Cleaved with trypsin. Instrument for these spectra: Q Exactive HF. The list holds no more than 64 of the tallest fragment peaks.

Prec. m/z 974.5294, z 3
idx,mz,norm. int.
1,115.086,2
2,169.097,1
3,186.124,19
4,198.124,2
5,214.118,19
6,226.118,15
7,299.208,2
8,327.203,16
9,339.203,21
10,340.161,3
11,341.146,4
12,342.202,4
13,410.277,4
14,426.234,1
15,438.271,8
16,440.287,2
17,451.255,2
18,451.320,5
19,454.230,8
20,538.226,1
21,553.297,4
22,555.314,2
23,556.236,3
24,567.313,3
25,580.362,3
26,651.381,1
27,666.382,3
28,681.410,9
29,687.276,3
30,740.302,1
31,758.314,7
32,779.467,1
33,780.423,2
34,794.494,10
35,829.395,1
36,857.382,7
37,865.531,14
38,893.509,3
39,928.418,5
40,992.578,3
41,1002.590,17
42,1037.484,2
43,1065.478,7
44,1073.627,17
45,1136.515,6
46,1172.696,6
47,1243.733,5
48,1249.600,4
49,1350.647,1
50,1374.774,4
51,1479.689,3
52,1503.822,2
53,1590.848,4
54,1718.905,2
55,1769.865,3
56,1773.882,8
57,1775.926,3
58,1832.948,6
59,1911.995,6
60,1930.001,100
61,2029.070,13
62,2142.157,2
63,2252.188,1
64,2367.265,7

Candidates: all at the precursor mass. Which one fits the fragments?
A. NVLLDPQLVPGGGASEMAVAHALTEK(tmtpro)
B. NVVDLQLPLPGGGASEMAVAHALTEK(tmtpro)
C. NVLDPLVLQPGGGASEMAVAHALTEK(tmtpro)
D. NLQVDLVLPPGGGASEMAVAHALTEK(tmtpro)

A

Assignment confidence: secure
Fragment assignments:
451.320 y(1)
580.362 y(2)
681.410 y(3)
794.494 y(4)
865.531 y(5)
1002.590 y(6)
1073.627 y(7)
1172.696 y(8)
1243.733 y(9)
1374.774 y(10)
1503.822 y(11)
1590.848 y(12)
1718.905 y(14)
1775.926 y(15)
1832.948 y(16)
1930.001 y(17)
2029.070 y(18)
2142.157 y(19)
2367.265 y(21)
214.118 b(2)
327.203 b(3)
440.287 b(4)
555.314 b(5)
780.423 b(7)
893.509 b(8)
992.578 b(9)
1911.995 y(17)-18
2252.188 y(20)-18
186.124 a(2)
299.208 a(3)
198.124 PQ-28 internal
226.118 PQ internal
339.203 PQL internal
340.161 PGGGA internal
341.146 DPQ internal
342.202 LLD internal
438.271 PQLV internal
454.230 LDPQ internal